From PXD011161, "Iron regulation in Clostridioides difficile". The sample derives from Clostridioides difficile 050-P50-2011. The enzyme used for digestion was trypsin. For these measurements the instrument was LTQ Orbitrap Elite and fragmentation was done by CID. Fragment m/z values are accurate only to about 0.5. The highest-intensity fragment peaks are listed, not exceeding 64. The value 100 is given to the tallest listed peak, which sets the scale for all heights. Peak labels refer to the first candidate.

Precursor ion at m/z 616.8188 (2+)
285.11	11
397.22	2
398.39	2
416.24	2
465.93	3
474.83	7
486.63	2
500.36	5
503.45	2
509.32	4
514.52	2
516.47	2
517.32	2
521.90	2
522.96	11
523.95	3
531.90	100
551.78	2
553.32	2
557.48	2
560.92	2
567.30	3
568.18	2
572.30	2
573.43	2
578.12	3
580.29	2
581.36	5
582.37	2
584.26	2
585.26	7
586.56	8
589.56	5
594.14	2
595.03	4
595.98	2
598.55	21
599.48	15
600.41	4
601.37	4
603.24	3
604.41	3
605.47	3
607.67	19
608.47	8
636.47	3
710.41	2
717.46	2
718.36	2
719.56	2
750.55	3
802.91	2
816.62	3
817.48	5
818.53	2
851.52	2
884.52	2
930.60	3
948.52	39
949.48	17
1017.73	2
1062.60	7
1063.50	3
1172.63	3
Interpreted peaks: 636.47 [y6], 750.55 [y7], 948.52 [y9], 474.83 [y9^2+], 1062.60 [y10], 531.90 [y10^2+], 581.36 [y11^2+], 285.11 [b3], 930.60 [y9-H2O], 580.29 [b6-NH3], 522.96 [y10-H2O^2+ or y5], 607.67 [precursor-H2O^2+], 949.48 [y9 iso1], 1063.50 [y10 iso1]
Best hit: AVNPTNIM(+15.99)GATK - 99%
PTMs: oxidation on M8
Formula: C51H89N15O18S
Monoisotopic mass: 1231.6231 Da
Precursor mass error: -0.0 ppm
Explained intensity: 57%
Bonds covered: 5 of 11
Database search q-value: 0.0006
Measured neutral mass: 1231.623 Da
Residues whose order the peaks leave open: P4-T5, I7-K12